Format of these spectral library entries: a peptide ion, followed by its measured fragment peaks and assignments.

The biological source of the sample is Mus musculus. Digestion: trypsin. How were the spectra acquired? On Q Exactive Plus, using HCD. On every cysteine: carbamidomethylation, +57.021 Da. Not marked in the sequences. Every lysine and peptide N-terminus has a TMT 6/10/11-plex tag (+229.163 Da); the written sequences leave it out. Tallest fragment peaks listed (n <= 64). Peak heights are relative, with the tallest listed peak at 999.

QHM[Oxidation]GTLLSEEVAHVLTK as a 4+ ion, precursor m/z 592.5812
110.071 999 Imm-H
120.081 109
136.075 136
209.103 120 int AH
209.139 128 int HV-CO
217.081 113 int SE
230.128 165
230.169 513 cleaved tag
231.112 161
234.149 374
237.134 105 int HV
248.138 133
248.147 160 b2(2+)
248.180 84
254.149 94
258.123 160
276.133 111
289.665 95
308.171 99 int VAH
318.176 117
321.664 189 b3(2+)
346.123 124 int SEE
350.174 181 b4(2+)
354.702 79
358.227 254 b1
359.694 288
368.699 126
376.274 763 y1
377.695 68
386.701 75
391.693 437 b5-H2O(2+)
400.698 222 b5(2+)
413.770 109 y5(2+)
425.241 88
430.285 133
448.235 142 b6-H2O(2+)
457.240 126 b6(2+)
467.291 114 a2
477.322 484 y2
478.747 123
489.358 222
495.286 385 b2
501.741 79
504.769 71
505.770 122
510.746 350
539.337 537
548.293 68 b8-H2O(2+)
559.291 154
560.395 322
583.839 73
590.406 771 y3
638.405 146
659.463 239
671.379 95 y10(2+)
672.377 174
686.340 125 b10(2+)
689.473 364 y4
739.452 68
796.474 212
826.531 132 y5
873.449 121
897.566 98 y6
909.556 137
How sure: 99%

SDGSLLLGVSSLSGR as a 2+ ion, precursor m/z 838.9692
110.071 99
112.087 92 Imm-R-NH3
115.086 84
116.071 61
120.081 181
136.075 108
158.092 227 y1-NH3
175.118 429 y1
175.156 60
176.159 86
188.159 151
230.169 999 cleaved tag
232.140 76 y2
248.180 186
273.212 77
289.206 96 a1
301.207 63
302.145 129 y3-NH3
317.201 167 b1
319.172 56 y3
345.196 73
358.228 73
360.243 76
376.274 253
401.728 112
432.228 736 b2
432.255 62 y4
443.318 60
458.269 58
471.313 55
486.781 118
489.250 97 b3
519.286 78 y5
548.285 109 a4
548.323 145
576.281 296 b4
586.338 101 y12-NH3(2+)
606.317 83 y6
661.362 139
671.355 56 b5-H2O
689.364 469 b5
733.407 69
762.407 292 y8
774.453 58 a6
802.448 473 b6
823.961 91
829.897 184
829.965 309 parent-H2O(2+)
875.490 211 y9
915.530 239 b7
972.552 298 b8
988.577 141 y10
1071.621 106 b9
1101.657 95 y11
1158.651 62 b10
1227.692 68
1245.711 539
1360.739 84 y14
1447.773 81
1502.811 76 b14
1503.793 51
1518.815 83
1519.811 297
1520.811 384
How sure: 99%

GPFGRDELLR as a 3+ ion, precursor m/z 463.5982
102.055 34 Imm-E
110.071 278
112.087 131 Imm-R-NH3
115.087 114
116.071 118
120.081 172 Imm-F
136.075 61
156.113 34
157.108 67 y1-H2O
158.092 196 y1-NH3
159.091 318
170.059 36
175.118 999 y1
176.159 67
178.628 60
178.646 85
188.159 37
226.118 63
229.170 159
230.169 965 cleaved tag
248.180 235
287.190 333 b1
301.242 115
329.237 119
343.233 34
352.755 71
365.272 72
376.274 281
400.762 106
401.264 808
401.285 60 y3
430.234 69 b6(2+)
441.300 116
457.331 35
473.290 70
480.308 50
480.757 114
485.327 154
490.317 176
494.304 243
494.755 339 b7(2+)
529.839 88
530.329 143 y4
531.308 102 b3
531.800 63
537.298 90
543.838 86
551.297 146 b8(2+)
581.301 74
586.373 54
589.307 328
593.841 84
605.359 55
608.359 111
615.830 91
616.353 165
616.852 351
617.856 358
644.393 74
645.353 117 y5
676.398 129
713.435 73
988.505 35 b7
1075.568 67
How sure: 99%

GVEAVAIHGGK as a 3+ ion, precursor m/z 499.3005
110.071 999 Imm-H
136.075 85
157.133 21
158.092 24
166.060 42
167.092 22 int HG-CO
173.149 24
175.118 70
176.159 19
188.159 37
195.087 78 int HG
211.639 27
223.154 23 int IH-CO
230.169 366 cleaved tag
234.123 20
247.196 25
248.180 201
251.149 53 int IH
257.120 25
258.022 27
269.051 19
287.191 27 b1
297.215 24
305.186 24
314.191 420 y4(2+)
343.207 28
343.252 24
345.196 82
358.263 23 a2
370.536 19
376.275 115 y1
386.258 46 b2
396.114 19
418.754 49
430.286 23
433.296 164 y2
447.520 25
452.260 22
454.290 20
458.280 71
487.307 20 a3
489.314 23
490.317 760 y3
513.312 70
515.302 179 b3
543.368 23
549.347 20
555.302 31
558.344 49 a4
571.363 118
582.344 45
585.336 20
586.338 398 b4
596.354 25 y10-H2O(2+)
627.376 237 y4
642.384 24
657.410 67 a5
685.406 426 b5
728.447 27 a6
740.458 30 y5
756.442 468 b6
811.494 21 y6
827.472 25
869.526 101 b7
How sure: 99%

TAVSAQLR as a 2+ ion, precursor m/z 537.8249
101.071 77 Imm-Q
110.071 140
112.087 47 Imm-R-NH3
115.086 77
116.071 171
156.113 56
158.092 459 y1-NH3
159.075 51 int SA
173.149 40
175.118 999 y1
175.156 136
176.159 158
186.152 40
188.159 141
197.128 46
230.169 919 cleaved tag
248.179 164
271.175 232 y2-NH3
285.675 39
287.133 54 int SAQ
287.190 46
288.202 74 y2
303.222 138 a1
321.194 146
331.217 262 b1
402.253 323 b2
405.989 63
424.000 61
487.297 48 y4
501.322 421 b3
515.812 194
528.820 55 parent-H2O(2+)
529.320 137
570.342 194 b4-H2O
574.328 183 y5
588.353 446 b4
632.395 55
641.379 159 b5-H2O
659.388 442 b5
673.397 179 y6
676.410 117
744.434 272 y7
759.452 45 a6
787.447 538 b6
845.478 269
873.486 53
900.527 47 b7
916.515 217
917.515 708
How sure: 99%